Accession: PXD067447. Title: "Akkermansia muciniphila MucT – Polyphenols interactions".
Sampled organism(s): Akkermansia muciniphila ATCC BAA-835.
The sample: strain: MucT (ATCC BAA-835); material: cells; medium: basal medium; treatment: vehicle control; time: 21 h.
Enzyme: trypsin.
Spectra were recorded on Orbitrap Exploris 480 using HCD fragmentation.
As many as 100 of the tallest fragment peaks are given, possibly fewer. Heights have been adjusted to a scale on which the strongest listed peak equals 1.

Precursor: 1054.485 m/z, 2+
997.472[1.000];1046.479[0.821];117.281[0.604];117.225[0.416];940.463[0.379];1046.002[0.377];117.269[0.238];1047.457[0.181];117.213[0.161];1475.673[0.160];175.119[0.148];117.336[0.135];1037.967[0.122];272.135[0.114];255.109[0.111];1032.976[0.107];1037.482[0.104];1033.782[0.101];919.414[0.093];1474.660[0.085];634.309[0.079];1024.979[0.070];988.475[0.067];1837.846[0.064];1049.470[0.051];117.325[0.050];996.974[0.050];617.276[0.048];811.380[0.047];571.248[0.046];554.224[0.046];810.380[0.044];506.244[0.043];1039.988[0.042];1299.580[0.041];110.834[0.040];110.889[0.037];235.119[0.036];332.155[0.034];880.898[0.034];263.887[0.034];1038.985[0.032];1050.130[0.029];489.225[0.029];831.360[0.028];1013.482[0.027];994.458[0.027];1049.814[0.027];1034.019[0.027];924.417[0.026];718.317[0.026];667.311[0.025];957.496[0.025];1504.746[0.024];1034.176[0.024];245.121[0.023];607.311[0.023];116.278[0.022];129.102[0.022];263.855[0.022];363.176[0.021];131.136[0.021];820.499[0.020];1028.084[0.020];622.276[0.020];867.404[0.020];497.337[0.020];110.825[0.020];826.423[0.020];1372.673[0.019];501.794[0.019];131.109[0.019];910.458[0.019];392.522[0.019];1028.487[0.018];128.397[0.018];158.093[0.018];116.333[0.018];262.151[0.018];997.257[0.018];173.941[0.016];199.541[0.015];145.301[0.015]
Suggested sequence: DRPHQPFYGAETASCVSSR
How sure: strong, 90%
Modified residues: none | Chemical formula: C89H134N28O30S | Theoretical neutral mass: 2106.9541 Da | Matched intensity: 13% | Bonds covered: 7 of 18 | Source protein: Glycoside hydrolase family 2 sugar binding (Amuc_0290, B2UMS6) | Residues: 638-656 | Taxon: Akkermansia muciniphila | Observed mass: 2106.955 Da | Order not fixed by the main ion series: P3-H4, P6-E11, T12-S17
Peaks accounted for:
158.09	y1-NH3
175.12	y1
245.12	y2-NH3
255.11	b2-NH3
262.15	y2
272.14	b2
332.16	y3-NH3
489.23	b4-NH3
506.24	b4
617.28	b5-NH3
634.31	b5
810.38	y8
988.48	y18-NH3^2+
996.97	y18^2+
1049.47	y11-H2O
1474.66	y14